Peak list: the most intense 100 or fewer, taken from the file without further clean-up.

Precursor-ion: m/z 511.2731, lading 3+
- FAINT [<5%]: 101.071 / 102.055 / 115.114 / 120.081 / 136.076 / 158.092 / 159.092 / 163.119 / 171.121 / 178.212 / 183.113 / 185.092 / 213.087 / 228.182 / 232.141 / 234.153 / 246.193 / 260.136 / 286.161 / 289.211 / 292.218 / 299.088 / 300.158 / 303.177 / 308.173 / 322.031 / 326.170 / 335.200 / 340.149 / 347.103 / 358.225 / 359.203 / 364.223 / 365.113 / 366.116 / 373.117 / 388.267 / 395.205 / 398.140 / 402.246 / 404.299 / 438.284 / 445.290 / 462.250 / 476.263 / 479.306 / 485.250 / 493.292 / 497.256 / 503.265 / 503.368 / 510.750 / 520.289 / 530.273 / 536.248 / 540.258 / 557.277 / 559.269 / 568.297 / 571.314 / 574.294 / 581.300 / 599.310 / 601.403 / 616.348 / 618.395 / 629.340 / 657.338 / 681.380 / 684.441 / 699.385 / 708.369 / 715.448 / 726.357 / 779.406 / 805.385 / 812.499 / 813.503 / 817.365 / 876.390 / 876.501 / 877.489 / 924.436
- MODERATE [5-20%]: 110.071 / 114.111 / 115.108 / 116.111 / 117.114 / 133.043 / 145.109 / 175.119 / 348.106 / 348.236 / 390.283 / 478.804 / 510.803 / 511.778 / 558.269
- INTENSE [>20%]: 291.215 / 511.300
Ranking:
1. [iTRAQ4plex]-YSYVC[Carbamidomethyl]PDLVK[iTRAQ4plex] (near certain, 99%)
Modified residues: an iTRAQ 4-plex tag on the N-terminus, carbamidomethylation on C5 and an iTRAQ 4-plex tag on K10 | Formula: C65[13C]6H110N14[15N]2O19S | Precursor error: -1.4 ppm | Explained intensity: 38% | Backbone bonds with an ion: 9 of 9 | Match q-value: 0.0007 | Source protein: Actin-related protein 3 (Actr3, Q99JY9) | Residues: 231-240 | Measured neutral mass: 1530.797 Da | Order not shown by the fragments: none
Marked peaks:
- reporter ion, 114.11
- reporter ion, 115.11
- reporter ion, 115.11
- reporter ion, 116.11
- reporter ion, 117.11
- imm. C(cam), 133.04
- imm. Y, 136.08
- intact tag, 145.11
- y1, 291.22
- y1 13C, 292.22
- b1, 308.17
- int(PDL), 326.17
- y5^2, 358.23
- int(C[Carbamidomethyl]PD), 373.12
- y2, 390.28
- b2, 395.21
- y3, 503.37
- a3, 530.27
- b3-H2O, 540.26
- b3, 558.27
- b3 13C, 559.27
- y4, 618.40
- a4, 629.34
- b4, 657.34
- y5, 715.45
- b5, 817.37

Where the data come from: Derived from Mus musculus. Sample details: material: sperm; itraq mix: Cmtm4 knockout and wild type. Peptides were generated by digestion with trypsin. The mass spectrometer used for acquisition was Q Exactive.